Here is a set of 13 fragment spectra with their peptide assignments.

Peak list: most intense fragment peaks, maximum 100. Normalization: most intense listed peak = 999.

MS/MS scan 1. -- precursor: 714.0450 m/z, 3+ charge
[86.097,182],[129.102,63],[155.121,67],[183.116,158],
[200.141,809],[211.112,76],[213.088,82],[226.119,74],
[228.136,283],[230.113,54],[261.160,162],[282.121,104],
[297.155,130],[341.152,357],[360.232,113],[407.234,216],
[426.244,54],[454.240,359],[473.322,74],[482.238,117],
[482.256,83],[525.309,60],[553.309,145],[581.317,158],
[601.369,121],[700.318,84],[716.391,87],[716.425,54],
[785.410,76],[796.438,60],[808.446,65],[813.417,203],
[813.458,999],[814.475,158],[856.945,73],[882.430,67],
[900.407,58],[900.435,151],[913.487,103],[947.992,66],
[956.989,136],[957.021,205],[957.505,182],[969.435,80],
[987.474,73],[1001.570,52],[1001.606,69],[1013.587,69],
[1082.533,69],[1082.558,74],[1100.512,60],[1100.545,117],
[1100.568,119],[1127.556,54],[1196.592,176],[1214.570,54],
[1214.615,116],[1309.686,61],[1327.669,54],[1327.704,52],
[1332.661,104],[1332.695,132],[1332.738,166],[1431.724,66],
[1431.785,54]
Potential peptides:
#1 NLSLSGHVGFDSLPDQLVNK (high, 99%)
Formula: C94H150N26O31
Precursor mass error: +8.0 ppm
Neutral mass: 2139.113 Da
Order not shown by the fragments: N1-L2, G6-H7, G9-D11, Q16-L17, N19-K20
Interpreted peaks:
Imm-L/I	86.097
y1-H2O	129.102
a2	200.141
b2-NH3	211.112
internal-PD	213.088
b2	228.136
y2	261.160
internal-SGH	282.121
b3-H2O	297.155
y3	360.232
y7^2	407.234
y5	601.369
y6	716.391
y7-NH3	796.438
b8	808.446
y15^2	813.417
y7	813.458
y16^2	856.945
b17-NH3^2	882.430
y17^2	913.487
y18-H2O^2	947.992
y18^2	956.989
y9	1013.587
b11	1127.556
b12-H2O	1196.592
b12	1214.570
b13-H2O	1309.686
b13	1327.669
y12	1332.695
y13	1431.724

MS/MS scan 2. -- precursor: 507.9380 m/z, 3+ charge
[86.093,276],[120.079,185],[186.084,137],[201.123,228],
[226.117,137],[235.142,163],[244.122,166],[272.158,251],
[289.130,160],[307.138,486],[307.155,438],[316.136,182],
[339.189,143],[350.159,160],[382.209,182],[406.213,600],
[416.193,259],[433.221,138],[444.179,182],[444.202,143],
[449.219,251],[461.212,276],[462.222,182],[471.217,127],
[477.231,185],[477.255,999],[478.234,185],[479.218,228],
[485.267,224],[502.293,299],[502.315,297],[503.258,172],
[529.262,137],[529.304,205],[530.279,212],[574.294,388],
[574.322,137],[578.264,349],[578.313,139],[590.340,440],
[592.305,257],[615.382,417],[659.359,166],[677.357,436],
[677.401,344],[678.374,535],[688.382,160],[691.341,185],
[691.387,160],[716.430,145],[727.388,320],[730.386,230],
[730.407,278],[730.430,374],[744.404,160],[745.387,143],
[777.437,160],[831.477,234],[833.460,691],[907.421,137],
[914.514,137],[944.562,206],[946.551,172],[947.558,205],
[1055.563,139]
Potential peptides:
#1 VYWELTDLNQIK (high, 99%)
Formula: C71H108N16O21
Precursor mass error: +3.1 ppm
Neutral mass: 1520.792 Da
Order not shown by the fragments: V1-W3, N9-K12
Interpreted peaks:
Imm-L/I	86.093
a2	235.142
b3	449.219
y4-NH3	485.267
y4	502.293
b4	578.264
y5	615.382
b5	691.341
y6	730.407
b7	907.421
y9-H2O	1055.563

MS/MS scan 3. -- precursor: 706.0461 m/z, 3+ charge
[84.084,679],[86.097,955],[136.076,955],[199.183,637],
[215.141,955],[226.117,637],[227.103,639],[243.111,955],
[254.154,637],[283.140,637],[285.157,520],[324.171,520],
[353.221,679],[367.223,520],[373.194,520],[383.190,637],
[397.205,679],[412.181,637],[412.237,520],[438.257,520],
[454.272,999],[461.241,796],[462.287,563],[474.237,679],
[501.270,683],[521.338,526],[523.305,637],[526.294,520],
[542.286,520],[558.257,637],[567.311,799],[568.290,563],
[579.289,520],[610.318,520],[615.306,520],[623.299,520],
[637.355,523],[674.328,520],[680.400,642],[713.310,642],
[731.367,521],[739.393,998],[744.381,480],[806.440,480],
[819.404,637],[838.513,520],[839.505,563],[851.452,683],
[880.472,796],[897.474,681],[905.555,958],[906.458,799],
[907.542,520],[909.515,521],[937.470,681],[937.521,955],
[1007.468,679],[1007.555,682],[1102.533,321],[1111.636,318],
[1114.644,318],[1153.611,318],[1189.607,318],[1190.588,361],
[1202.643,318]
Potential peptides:
#1 VGPVSVAIDASLTSFQFYSK (fairly high, 90%)
Formula: C98H150N22O30
Precursor mass error: +13.1 ppm
Neutral mass: 2115.116 Da
Order not shown by the fragments: V1-P3, S5-A10, S11-L12, T13-S14, F15-F17, Y18-K20
Interpreted peaks:
Imm-L/I	86.097
Imm-Y	136.076
b3	254.154
b4	353.221
y3	397.205
y6	819.404
b10	909.515
y8	1007.468
y10-H2O	1189.607
y10-NH3	1190.588

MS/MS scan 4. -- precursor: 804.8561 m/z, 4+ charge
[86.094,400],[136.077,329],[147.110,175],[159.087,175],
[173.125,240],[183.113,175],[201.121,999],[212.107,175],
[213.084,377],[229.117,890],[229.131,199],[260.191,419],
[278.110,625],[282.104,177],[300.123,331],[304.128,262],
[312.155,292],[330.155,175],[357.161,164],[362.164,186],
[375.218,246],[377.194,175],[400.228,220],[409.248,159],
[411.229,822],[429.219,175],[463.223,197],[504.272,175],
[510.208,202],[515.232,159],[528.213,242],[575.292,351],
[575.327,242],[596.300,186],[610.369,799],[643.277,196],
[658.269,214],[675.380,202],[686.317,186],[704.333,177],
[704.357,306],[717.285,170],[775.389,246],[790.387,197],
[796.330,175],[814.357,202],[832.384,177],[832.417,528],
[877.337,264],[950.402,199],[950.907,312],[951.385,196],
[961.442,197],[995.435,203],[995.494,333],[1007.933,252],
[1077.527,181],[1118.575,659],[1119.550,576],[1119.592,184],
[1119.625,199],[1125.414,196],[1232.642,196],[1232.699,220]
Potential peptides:
#1 VEVTVFDPDSLDPDRC(cam)ESC(cam)YGAEAEDIK (fairly high, 90%)
Formula: C135H206N34O53S2
Precursor mass error: +1.3 ppm
Neutral mass: 3215.395 Da
Order not shown by the fragments: V1-E2, V3-F6, P8-L11, P13-C19, D26-K28
Interpreted peaks:
Imm-L/I	86.094
Imm-Y	136.077
a2	201.121
b2	229.117
internal-PDS	300.123
y3	375.218
b4-H2O	411.229
internal-TVFD	463.223
y4	504.272
y5	575.292
internal-PDRC(cam)E	658.269
b6	675.380
y6	704.357
y7	775.389
b7	790.387
y8	832.417
y16^2	950.402
y16^2 isotope	950.907
y9	995.494
y17^2	1007.933

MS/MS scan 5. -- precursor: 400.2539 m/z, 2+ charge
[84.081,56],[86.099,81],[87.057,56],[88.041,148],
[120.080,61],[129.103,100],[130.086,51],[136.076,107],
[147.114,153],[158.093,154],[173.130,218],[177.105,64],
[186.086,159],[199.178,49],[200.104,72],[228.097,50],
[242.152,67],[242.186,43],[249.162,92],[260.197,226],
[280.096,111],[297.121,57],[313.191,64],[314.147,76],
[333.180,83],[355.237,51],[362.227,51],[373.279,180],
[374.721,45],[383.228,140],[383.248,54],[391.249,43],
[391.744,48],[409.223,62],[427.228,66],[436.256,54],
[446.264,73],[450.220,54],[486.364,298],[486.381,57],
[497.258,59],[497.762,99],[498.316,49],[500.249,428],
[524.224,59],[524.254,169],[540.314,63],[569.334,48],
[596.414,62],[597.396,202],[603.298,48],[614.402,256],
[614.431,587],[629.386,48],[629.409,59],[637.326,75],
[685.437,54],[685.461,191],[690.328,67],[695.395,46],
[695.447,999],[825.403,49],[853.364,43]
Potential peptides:
#1 NAQIILK (high, 99%)
Formula: C36H66N10O10
Precursor mass error: -3.9 ppm
Neutral mass: 798.493 Da
Order not shown by the fragments: none
Interpreted peaks:
Imm-K-NH3	84.081
Imm-L/I	86.099
a1	87.057
y1-H2O	129.103
y1-NH3	130.086
y1	147.114
a2	158.093
b2	186.086
y2-H2O	242.186
y2	260.197
b3-NH3	297.121
b3	314.147
internal-QII	355.237
y3	373.279
prec-H2O^2	391.249
prec-NH3^2	391.744
b4-H2O	409.223
b4	427.228
y4	486.364
b5	540.314
y5-NH3	597.396
y5	614.431
y6	685.461

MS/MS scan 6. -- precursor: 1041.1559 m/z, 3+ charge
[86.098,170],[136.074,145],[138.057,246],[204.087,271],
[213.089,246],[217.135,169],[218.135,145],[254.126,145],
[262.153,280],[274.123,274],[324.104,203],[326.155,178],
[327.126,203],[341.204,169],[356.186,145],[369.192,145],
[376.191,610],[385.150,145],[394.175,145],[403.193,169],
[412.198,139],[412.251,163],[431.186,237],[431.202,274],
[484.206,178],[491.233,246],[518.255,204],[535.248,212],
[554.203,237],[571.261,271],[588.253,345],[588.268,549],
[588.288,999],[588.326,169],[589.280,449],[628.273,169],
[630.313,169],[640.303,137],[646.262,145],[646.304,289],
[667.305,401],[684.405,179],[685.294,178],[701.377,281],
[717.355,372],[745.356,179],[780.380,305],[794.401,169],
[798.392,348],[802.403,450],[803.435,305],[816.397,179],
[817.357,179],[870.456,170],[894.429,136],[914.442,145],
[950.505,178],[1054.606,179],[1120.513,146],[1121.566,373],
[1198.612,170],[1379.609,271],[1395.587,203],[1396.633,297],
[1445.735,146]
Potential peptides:
#1 LC(cam)YFTLPFGESQVAIC(cam)DGNFTIPDNSR (fairly high, 90%)
Formula: C138H205N35O44S2
Precursor mass error: +4.4 ppm
Neutral mass: 3120.446 Da
Order not shown by the fragments: L1-C2, Y3-T5, P7-I15, C16-F20, T21-I22, P23-D24, S26-R27
Interpreted peaks:
Imm-L/I	86.098
Imm-Y	136.074
y2	262.153
b2	274.123
internal-PDN	327.126
y3	376.191
internal-QVAI	412.251
y5	588.268
b5	685.294
b6-H2O	780.380
b6	798.392
y7	802.403
y12	1395.587

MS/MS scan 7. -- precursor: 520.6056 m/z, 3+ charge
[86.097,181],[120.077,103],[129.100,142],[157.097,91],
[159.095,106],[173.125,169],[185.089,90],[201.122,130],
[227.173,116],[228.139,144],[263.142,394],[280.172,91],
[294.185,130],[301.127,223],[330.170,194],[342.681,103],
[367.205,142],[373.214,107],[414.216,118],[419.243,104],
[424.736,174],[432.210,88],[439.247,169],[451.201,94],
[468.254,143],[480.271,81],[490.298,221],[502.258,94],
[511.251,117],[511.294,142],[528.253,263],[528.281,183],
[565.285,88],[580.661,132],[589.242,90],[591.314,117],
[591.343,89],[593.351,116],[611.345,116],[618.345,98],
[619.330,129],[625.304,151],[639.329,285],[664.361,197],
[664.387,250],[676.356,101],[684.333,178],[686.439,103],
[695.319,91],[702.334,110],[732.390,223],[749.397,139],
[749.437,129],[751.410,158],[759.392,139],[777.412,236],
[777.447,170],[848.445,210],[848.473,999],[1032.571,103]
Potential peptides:
#1 LNWNPSPSPVTGYK (high, 99%)
Formula: C72H106N18O21
Precursor mass error: +10.9 ppm
Neutral mass: 1558.795 Da
Order not shown by the fragments: L1-N2, P9-V10, G12-K14
Interpreted peaks:
Imm-L/I	86.097
Imm-W	159.095
b2	228.139
y3	367.205
b3	414.216
y8^2	424.736
y4	468.254
b4	528.253
y11-NH3^2	565.285
b5	625.304
y6	664.361
b6-NH3	695.319
y7	751.410
y8	848.445

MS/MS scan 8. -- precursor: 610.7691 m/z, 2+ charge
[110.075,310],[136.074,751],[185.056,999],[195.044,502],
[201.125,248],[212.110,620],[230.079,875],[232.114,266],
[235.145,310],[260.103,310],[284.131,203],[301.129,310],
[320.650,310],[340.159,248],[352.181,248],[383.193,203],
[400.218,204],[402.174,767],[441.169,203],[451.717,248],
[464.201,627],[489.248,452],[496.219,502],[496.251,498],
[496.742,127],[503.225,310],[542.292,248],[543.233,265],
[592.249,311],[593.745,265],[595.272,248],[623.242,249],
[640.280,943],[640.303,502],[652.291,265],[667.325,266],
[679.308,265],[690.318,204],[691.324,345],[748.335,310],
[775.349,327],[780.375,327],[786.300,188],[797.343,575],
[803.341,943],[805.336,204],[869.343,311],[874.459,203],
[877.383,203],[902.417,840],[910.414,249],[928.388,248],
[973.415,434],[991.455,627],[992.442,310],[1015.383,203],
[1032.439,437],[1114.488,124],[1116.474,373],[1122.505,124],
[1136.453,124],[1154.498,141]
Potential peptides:
#1 DNPNQYHYVA (fairly high, 90%)
Formula: C54H73N15O18
Precursor mass error: -1.8 ppm
Neutral mass: 1219.524 Da
Order not shown by the fragments: D1-N2, P3-N4, Y8-A10
Interpreted peaks:
Imm-Y	136.074
b2	230.079
y3	352.181
b4	441.169
y4	489.248
y5	652.291
y6	780.375
b7	869.343
y7-NH3	877.383
y8	991.455
b8-NH3	1015.383

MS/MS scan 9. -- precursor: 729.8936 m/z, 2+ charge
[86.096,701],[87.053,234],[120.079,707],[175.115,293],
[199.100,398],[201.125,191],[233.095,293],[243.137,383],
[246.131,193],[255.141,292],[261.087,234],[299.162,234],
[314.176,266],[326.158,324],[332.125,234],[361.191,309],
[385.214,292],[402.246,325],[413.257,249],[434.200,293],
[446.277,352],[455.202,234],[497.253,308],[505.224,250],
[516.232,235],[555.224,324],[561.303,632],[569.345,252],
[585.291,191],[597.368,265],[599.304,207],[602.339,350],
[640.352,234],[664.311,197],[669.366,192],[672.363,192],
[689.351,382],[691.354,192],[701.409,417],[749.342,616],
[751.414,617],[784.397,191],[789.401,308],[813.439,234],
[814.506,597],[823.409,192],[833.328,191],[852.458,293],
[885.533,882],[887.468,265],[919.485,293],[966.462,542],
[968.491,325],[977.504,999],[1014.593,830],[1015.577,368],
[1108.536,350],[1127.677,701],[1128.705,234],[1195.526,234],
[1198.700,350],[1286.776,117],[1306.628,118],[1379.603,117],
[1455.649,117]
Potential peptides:
#1 EMALEAIVQLWR (high, 98%)
Formula: C66H107N17O18S
Precursor mass error: +1.8 ppm
Neutral mass: 1457.773 Da
Order not shown by the fragments: E1-M2, Q9-R12
Interpreted peaks:
Imm-L/I	86.096
a2	233.095
b2	261.087
b3	332.125
y4	602.339
y5	701.409
y6	814.506
y7	885.533
b9-NH3	968.491
y8	1014.593
y9	1127.677
y10	1198.700

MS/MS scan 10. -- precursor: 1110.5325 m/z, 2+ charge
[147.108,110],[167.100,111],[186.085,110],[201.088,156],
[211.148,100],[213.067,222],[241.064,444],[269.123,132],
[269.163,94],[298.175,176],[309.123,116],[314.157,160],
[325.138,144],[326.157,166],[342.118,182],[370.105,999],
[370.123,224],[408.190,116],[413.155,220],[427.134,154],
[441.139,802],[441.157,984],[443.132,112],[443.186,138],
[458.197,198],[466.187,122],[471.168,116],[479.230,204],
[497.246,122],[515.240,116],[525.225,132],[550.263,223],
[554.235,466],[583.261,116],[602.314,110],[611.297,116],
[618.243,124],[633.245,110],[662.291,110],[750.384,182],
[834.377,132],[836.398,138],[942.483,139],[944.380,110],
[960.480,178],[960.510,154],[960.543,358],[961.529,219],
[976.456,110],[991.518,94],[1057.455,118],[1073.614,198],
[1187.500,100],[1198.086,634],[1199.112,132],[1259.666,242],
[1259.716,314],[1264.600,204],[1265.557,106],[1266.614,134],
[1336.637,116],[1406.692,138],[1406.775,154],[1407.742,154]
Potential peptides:
#1 GQGTC(cam)FYFGELPLSLAAC(cam)TK (fairly high, 90%)
Formula: C99H150N24O30S2
Precursor mass error: +5.1 ppm
Neutral mass: 2219.050 Da
Order not shown by the fragments: G1-Q2, G3-F8, G9-E10, P12-L13, S14-L15, C18-K20
Interpreted peaks:
b2	186.085
y3	408.190
y4	479.230
y5	550.263
b6-H2O	633.245
y7	750.384
y9	960.510
y10	1073.614
y12	1259.666

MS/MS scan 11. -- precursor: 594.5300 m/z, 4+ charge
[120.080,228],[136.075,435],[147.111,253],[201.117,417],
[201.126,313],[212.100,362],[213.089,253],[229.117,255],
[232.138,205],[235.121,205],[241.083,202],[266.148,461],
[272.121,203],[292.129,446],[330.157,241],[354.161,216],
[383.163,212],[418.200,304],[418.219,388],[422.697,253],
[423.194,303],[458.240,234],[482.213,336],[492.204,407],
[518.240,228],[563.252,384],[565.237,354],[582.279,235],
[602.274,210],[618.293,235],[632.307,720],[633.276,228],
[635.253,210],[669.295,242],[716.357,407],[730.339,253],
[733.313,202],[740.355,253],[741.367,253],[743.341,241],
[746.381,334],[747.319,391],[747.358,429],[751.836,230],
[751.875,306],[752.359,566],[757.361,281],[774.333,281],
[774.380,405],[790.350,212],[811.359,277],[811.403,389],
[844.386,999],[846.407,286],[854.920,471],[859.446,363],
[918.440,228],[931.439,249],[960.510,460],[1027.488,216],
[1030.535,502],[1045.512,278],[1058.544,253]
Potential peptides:
#1 YQEAAPNVANNTGPHAASC(cam)FGAK (fairly high, 90%)
Formula: C101H151N31O34S
Precursor mass error: +6.2 ppm
Neutral mass: 2374.091 Da
Order not shown by the fragments: Y1-Q2, E3-A4, A5-N7, A9-N11, T12-H15, S18-A22
Interpreted peaks:
Imm-F	120.080
Imm-Y	136.075
y1	147.111
y2-NH3	201.126
internal-EAA	272.121
b2	292.129
b4	492.204
y5-NH3	565.237
y12^2	602.274
y6	669.295
y15^2	751.836
b7	774.333
y8	811.359

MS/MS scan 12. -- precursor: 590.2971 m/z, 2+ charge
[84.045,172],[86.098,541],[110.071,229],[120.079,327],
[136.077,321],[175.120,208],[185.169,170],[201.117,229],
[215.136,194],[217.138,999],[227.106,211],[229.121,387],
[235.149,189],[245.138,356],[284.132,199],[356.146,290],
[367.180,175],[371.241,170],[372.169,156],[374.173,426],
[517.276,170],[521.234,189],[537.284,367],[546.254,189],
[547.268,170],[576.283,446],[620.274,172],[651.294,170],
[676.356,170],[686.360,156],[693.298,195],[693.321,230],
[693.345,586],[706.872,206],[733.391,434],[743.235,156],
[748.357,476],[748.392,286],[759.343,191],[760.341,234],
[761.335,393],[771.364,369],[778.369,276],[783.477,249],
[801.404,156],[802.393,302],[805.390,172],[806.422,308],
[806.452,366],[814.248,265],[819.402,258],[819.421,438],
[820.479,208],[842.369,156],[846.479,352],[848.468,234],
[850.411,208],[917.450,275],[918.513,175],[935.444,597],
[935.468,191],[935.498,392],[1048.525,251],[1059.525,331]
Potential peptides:
#1 MLELFEQNR (high, 99%)
Formula: C51H82N14O16S
Precursor mass error: +3.6 ppm
Neutral mass: 1178.580 Da
Order not shown by the fragments: E6-N8
Interpreted peaks:
Imm-E-H2O	84.045
Imm-L/I	86.098
Imm-F	120.079
y1	175.120
a2	217.138
b3	374.173
y4	546.254
y5	693.321
y6	806.422
y7-H2O	917.450
y7	935.468
y8	1048.525

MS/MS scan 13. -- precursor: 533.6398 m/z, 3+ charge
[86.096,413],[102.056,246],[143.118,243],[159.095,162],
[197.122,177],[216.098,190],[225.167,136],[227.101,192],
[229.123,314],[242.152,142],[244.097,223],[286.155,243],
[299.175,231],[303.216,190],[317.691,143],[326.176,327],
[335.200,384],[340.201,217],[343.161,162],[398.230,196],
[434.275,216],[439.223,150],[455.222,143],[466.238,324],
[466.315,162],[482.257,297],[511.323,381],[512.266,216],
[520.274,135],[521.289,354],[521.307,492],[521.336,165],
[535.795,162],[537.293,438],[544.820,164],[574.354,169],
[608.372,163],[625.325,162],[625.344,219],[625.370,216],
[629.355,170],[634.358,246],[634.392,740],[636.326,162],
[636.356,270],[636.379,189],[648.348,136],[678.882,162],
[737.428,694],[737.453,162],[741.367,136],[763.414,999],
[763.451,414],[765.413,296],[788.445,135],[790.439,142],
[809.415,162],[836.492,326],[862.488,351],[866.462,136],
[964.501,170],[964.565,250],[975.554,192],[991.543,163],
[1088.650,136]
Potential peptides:
#1 VGIQLPEVELSVSTK (fairly high, 90%)
Formula: C71H123N17O24
Precursor mass error: +3.0 ppm
Neutral mass: 1597.898 Da
Order not shown by the fragments: V1-L5, S11-K15
Interpreted peaks:
Imm-L/I	86.096
Imm-E	102.056
y3-H2O^2	159.095
y6^2	317.691
b5	511.323
y5	521.289
y10-H2O^2	535.795
b6	608.372
b7	737.428
y7	763.414
b8	836.492
y8	862.488
y9	991.543

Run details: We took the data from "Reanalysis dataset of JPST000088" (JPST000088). The sample is from Homo sapiens. Raw data were re-searched with three search engines and a combined score under target-decoy FDR control. Runs are repeated analyses of the same fibroblast line, with no experimental groups. Peptides were produced with trypsin as the protease. Instrument: TripleTOF 5600.